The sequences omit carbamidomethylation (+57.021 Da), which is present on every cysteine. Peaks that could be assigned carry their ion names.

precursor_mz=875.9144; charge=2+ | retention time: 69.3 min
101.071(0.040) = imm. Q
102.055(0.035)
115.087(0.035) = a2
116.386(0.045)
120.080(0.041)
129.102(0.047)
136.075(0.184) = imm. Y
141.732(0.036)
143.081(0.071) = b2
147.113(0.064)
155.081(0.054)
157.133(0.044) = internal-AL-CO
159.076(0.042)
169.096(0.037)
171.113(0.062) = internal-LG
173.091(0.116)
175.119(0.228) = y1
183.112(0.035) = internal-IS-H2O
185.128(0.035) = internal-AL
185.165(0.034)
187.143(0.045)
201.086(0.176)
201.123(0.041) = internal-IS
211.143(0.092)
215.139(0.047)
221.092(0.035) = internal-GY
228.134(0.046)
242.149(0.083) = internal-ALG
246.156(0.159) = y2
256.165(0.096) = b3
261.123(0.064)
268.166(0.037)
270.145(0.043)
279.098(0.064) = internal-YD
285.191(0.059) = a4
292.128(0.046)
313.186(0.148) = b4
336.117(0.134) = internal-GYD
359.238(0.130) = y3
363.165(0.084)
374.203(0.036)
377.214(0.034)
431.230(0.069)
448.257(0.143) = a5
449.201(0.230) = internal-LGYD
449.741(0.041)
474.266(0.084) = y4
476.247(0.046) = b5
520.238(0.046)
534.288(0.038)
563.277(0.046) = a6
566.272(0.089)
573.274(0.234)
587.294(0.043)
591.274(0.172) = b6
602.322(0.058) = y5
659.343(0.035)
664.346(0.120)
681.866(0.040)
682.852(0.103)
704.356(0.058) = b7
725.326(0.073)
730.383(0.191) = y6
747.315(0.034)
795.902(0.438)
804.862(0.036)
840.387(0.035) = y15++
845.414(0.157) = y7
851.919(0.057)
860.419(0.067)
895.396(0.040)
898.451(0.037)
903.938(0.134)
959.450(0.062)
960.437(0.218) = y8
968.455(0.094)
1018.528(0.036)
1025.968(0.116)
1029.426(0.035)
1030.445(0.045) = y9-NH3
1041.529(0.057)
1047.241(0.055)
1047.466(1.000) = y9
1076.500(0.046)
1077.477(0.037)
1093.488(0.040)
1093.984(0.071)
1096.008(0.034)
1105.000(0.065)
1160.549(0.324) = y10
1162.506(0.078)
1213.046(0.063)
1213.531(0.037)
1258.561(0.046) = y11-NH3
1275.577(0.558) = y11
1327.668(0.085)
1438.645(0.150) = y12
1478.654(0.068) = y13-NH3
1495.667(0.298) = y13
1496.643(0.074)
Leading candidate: AALGYDISDDQQDIAR (99%)
Calculated mass: 1749.8170 Da | Share of listed intensity explained: 57% | Bond coverage: 15 of 15 | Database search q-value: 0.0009 | Measured neutral mass: 1749.814 Da | Cleavage: one end was not made by the enzyme | Residues whose order the peaks leave open: none

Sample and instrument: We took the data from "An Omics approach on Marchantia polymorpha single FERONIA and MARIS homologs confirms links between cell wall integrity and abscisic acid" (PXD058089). Species sampled: Marchantia polymorpha. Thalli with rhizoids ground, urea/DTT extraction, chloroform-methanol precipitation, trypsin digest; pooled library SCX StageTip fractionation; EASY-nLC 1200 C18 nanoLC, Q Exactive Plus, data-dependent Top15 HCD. Enzymatic digestion was performed using trypsin. Precursors were fragmented using HCD; instrument: Q Exactive Plus.